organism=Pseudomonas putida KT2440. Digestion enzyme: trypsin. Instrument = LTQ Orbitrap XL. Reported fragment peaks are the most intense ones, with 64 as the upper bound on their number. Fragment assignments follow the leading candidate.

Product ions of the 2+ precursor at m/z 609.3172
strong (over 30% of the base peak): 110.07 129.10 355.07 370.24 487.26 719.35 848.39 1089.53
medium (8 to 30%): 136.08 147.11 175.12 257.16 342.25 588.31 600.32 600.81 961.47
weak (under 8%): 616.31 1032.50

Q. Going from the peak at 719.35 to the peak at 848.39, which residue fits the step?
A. The gap comes to 129.04. The residue that fits is glutamate (E), residue mass 129.04.

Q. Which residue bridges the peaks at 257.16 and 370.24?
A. The gap amounts to 113.08; the matching residue is leucine or isoleucine (L/I) at residue mass 113.08.

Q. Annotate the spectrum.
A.
- y8, 848.39
- y11, 1089.53
- y5, 487.26
- y7, 719.35
- b4, 370.24
- prec-NH3 2+, 600.81
- y9, 961.47
- y6, 588.31
- a4, 342.25
- prec-H2O 2+, 600.32
- b3, 257.16
- y1, 175.12

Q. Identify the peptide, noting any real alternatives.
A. KGAIEMTPGASR
Conf.: 0.99
Other contenders: none found

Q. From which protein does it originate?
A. LexA repressor 1 (lexA1, P0A153), residues 53 to 64.

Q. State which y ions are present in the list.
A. y1, y5, y6, y7, y8, y9 and y11.